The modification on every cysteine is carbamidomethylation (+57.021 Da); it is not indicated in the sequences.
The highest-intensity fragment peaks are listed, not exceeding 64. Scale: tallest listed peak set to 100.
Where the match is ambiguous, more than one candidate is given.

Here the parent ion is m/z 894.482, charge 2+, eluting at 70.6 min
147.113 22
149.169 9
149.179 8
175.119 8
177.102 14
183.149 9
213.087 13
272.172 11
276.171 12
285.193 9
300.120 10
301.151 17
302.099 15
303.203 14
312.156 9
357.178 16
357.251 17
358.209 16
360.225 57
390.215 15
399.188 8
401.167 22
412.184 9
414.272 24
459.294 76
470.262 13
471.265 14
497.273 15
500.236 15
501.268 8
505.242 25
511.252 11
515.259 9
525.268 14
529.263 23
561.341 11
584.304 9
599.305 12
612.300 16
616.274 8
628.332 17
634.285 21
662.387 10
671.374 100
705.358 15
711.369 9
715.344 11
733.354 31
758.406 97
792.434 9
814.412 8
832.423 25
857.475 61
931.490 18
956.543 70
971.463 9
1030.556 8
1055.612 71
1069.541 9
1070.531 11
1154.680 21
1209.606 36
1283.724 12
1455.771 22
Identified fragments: y1 at 147.11, y3 at 303.20, y4 at 360.23, y5 at 459.29, y7 at 671.37, y8 at 758.41, y9 at 857.48, y10 at 956.54, y11 at 1055.61, y12 at 1154.68, y13 at 1283.72, y15 at 1455.77, y16++ at 792.43, b4 at 390.22, b5 at 505.24, b6 at 634.29, b7 at 733.35, b8 at 832.42, b9 at 931.49, b10 at 1030.56, y3-H2O at 285.19, y10-NH3++ at 470.26, b6-H2O at 616.27, b7-H2O at 715.34, b8-H2O at 814.41, a2 at 177.10, a7 at 705.36, int PD at 213.09, int FK at 276.17, int SPD at 300.12, int KGD at 301.15, int GDE at 302.10, int PDV at 312.16, int VSPD at 399.19, int GDEV at 401.17, int PDVGGV at 525.27
Assignment: GFKGDEVVVVSPDVGGVK - near certain, 99%
Modifications: none; Formula: C80H130N20O26; Matched intensity: 72%; Species: Fusobacterium nucleatum; Observed mass: 1786.949 Da; Order taken from the database: G1-F2, P12-D13, G16-V17

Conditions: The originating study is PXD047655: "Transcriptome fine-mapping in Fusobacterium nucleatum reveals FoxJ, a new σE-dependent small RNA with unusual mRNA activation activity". Source species: Fusobacterium nucleatum subsp. nucleatum ATCC 23726. Sample details: strain: ATCC 23726; material: cells; genome: NZ_CP028109.1. Protease: trypsin. Instrument: Orbitrap Fusion; fragmentation: HCD.